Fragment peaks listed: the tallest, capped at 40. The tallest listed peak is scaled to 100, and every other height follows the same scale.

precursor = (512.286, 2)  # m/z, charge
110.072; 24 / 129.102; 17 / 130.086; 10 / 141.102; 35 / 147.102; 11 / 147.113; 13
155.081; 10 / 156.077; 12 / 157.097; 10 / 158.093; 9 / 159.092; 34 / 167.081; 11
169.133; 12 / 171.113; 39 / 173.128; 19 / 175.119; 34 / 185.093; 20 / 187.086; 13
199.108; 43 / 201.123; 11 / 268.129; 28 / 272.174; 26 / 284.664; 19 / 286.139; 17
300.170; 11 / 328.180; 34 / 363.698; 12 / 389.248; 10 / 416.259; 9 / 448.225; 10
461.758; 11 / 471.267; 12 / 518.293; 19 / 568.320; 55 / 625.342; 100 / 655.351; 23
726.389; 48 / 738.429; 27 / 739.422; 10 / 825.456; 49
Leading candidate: TPSLGPGAAPR
Assignment confidence: very strong, 99%
Modified residues: none; Molecular formula: C44H74N14O14; Intensity explained: 60%; Bonds covered: 8 of 10; Source protein: Uncharacterized protein (CHLRE_11g475600v5, A0A2K3D8B9); Protein's organism: Chlamydomonas reinhardtii; Observed mass: 1022.557 Da
Fragment ions:
155.081 int. GP
157.097 int. PS-CO
158.093 y1-NH3
167.081 int. PS-H2O
171.113 a2
173.128 int. SL-CO
175.119 y1
185.093 int. PS
199.108 b2
201.123 int. SL
268.129 b3-H2O
272.174 y2
284.664 y6++
286.139 b3
461.758 y10++
471.267 y5
568.320 y6
625.342 y7
738.429 y8
825.456 y9

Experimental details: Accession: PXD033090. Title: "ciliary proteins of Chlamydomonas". Origin (species): Chlamydomonas reinhardtii. The sample: strain: 21gr (CC-1690, mt+); genotype: wild type; material: cilia. The proteins underwent trypsin digestion. The instrument was Q Exactive HF, and the fragmentation method was HCD.